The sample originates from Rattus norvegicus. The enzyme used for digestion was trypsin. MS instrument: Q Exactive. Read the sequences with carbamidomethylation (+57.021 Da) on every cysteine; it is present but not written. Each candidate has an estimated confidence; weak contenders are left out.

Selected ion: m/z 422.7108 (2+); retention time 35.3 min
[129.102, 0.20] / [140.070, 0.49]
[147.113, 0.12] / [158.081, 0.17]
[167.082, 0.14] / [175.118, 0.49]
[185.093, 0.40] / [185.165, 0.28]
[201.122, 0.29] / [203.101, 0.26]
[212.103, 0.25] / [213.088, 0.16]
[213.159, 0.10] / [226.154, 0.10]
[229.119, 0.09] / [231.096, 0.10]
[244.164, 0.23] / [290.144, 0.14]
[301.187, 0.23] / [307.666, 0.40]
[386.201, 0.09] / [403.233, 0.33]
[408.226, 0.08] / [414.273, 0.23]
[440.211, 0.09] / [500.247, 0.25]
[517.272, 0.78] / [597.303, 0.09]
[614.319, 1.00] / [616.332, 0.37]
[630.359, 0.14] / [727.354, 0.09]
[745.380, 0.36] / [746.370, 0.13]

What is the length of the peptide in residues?
A total of 7 residues.

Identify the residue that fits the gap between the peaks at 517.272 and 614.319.
A gap of 97.047 fits proline (P), residue mass 97.053.

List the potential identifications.
ETPNLDR
Probability: 99%
Lower-ranked matches: n/a

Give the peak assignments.
175.118 → y1
201.122 → int LD-CO
203.101 → a2
212.103 → int PN
213.088 → b2-H2O
229.119 → int LD
231.096 → b2
290.144 → y2
307.666 → y5 2+
386.201 → y3-NH3
403.233 → y3
440.211 → int PNLD
500.247 → y4-NH3
517.272 → y4
597.303 → y5-NH3
614.319 → y5

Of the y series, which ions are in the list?
y1, y2, y3, y4 and y5.

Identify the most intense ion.
m/z 614.319 is labelled y5, which refers to the last 5 residues (PNLDR), charge 1+.

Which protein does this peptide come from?
N-acetylgalactosamine-6-sulfatase (Galns, Q32KJ6), residues 56 to 62.

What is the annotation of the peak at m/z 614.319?
That's y5 at m/z 614.319, in other words the last 5 residues (PNLDR), charge 1+.